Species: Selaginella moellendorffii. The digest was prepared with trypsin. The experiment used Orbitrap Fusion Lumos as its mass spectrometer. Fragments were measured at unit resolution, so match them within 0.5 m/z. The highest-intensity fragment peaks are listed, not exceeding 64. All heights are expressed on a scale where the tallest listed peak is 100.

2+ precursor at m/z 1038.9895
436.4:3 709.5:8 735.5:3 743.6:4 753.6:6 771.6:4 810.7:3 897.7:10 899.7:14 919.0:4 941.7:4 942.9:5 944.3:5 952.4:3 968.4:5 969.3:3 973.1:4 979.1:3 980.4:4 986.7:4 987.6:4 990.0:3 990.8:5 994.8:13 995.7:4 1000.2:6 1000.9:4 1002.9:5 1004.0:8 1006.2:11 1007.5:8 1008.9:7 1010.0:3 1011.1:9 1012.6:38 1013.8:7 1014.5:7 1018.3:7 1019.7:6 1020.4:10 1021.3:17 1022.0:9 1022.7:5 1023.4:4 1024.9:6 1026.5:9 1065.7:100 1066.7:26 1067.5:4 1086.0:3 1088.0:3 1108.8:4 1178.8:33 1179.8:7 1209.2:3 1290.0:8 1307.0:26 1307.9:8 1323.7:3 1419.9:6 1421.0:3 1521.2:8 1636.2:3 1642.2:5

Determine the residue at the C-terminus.
Arginine (R)

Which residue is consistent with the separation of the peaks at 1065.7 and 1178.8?
The observed gap, 113.1, agrees with the residue mass of leucine or isoleucine (L/I), 113.1.

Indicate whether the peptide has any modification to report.
No modifications to list.

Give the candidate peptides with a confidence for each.
APASDDTIQLPASTSADSSSR - 99%

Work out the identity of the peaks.
ion	m/z
y4	436.4
y7	709.5
y8	810.7
y9	897.7
y11	1065.7
y12	1178.8
y13	1307.0
y14	1419.9
y15	1521.2
y16	1636.2
b8	771.6
b9	899.7
b10	1012.6
b8-H2O	753.6
a8	743.6
b10-H2O or y20-H2O++	994.8
b10 13C	1013.8
y11 13C	1066.7
y12 13C	1179.8
y13 13C	1307.9
y14 13C	1421.0

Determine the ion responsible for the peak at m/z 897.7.
Identity of m/z 897.7: y9 - the last 9 residues (STSADSSSR), charge 1+.

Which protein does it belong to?
Reticulon-like protein (SELMODRAFT_167511, D8R2V6), residues 2 to 22 (not unique: other genes encoding it, 1).

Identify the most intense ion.
m/z 1065.7 = y11; the last 11 residues (PASTSADSSSR), charge 1+.

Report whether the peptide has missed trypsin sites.
Zero missed sites.